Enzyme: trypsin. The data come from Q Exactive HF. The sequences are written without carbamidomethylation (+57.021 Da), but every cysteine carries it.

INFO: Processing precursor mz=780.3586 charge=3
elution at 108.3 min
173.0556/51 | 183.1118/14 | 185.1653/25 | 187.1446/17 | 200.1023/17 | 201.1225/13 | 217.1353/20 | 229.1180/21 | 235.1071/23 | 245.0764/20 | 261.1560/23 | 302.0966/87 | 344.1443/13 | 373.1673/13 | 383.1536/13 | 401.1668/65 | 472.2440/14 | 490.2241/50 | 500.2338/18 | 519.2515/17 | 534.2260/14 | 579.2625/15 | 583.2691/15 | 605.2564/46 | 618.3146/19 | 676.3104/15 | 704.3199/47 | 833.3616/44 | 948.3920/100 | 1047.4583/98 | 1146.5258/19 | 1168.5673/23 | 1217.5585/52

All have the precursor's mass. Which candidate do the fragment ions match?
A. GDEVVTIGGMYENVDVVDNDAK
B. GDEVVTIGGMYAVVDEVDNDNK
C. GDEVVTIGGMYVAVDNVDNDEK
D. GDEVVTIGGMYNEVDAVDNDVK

Option B. Matches among the b and y ions: 5 for A, 13 for B, 8 for C and 5 for D.

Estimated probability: 0.99
Ions assigned:
173.06	b2
183.11	internal-VT-H2O
201.12	internal-VT
229.12	internal-EV
235.11	internal-YA
245.08	internal-DE
261.16	y2
302.10	b3
344.14	internal-DEV
383.15	b4-H2O
401.17	b4
490.22	y4
500.23	b5
583.27	b6-H2O
605.26	y5
704.32	y6
833.36	y7
948.39	y8
1047.46	y9
1146.53	y10
1217.56	y11